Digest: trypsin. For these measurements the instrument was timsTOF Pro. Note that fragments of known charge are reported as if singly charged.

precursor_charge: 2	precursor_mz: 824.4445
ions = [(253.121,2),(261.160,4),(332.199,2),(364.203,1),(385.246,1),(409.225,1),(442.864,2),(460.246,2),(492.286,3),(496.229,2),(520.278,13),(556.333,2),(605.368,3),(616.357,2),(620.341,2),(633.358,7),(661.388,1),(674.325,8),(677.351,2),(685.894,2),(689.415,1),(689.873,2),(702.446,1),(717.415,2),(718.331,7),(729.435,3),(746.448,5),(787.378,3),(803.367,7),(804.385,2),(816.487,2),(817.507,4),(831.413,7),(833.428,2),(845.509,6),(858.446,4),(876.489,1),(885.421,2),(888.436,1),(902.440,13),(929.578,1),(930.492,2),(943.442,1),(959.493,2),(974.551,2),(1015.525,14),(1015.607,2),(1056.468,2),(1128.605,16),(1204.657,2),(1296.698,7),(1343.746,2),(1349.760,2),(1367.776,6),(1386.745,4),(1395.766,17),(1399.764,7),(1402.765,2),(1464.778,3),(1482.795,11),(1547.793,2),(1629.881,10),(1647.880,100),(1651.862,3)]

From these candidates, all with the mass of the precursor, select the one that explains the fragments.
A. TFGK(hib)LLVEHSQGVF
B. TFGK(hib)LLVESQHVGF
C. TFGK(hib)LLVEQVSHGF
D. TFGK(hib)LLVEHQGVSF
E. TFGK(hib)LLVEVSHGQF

TFGK(hib)LLVEHQGVSF, candidate D. The b and y ions that match come to 12 for A, 12 for B, 12 for C, 16 for D and 12 for E.

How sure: 90%
Ions assigned: 1647.880 = parent, 1395.766 = b12, 1128.605 = y10, 1015.525 = y9, 902.440 = y8, 520.278 = b4, 1482.795 = b13, 674.325 = y6, 1296.698 = b11, 803.367 = y7, 1399.764 = y12, 633.358 = b5, 1367.776 = a12, 845.509 = b7, 746.448 = b6, 1464.778 = b13-H2O, 605.368 = a5, 689.873 = b12-NH3²⁺, 974.551 = b8, 885.421 = y8-NH3, 620.341 = b10²⁺, 253.121 = y2, 385.246 = internal-GK(hib)L